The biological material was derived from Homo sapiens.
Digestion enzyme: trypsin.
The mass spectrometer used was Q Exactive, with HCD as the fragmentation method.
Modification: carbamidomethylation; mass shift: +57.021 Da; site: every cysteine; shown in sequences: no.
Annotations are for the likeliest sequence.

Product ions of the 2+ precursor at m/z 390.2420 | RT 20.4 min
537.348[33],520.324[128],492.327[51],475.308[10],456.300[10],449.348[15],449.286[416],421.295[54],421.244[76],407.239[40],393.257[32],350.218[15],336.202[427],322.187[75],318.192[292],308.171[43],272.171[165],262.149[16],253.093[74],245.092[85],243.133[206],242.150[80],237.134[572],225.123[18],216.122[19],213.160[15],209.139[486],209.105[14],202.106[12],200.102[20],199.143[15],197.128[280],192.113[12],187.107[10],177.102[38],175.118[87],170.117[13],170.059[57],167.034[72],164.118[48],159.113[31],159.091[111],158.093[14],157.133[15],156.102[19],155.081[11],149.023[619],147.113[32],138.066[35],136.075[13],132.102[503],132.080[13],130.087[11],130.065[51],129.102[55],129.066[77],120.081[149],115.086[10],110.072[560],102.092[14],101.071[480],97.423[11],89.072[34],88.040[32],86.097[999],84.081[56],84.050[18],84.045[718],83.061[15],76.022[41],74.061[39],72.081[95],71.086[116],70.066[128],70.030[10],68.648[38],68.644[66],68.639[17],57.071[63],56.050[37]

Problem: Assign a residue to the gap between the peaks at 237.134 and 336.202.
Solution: Gap: 99.068 | Match: valine (V) | Residue mass: 99.068

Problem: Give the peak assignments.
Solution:
  132.10 y1 +L
  237.13 b2 +HV
  336.20 b3 +V
  449.29 b4 +L
  520.32 b5 +A
  242.15 y2-H2O
  243.13 y2-NH3
  318.19 b3-H2O
  209.14 a2
  421.30 a4
  492.33 a5
  199.14 int. VV
  200.10 int. AQ
  213.16 int. VL
  72.08 imm(V)
  84.05 imm(Q-NH3)
  86.10 imm(L/I)
  101.07 imm(Q)
  110.07 imm(H)

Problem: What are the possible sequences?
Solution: HVVLAQL (90%)

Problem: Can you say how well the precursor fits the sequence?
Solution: Using the theoretical m/z of 390.2423, one obtains an error of -0.9 ppm.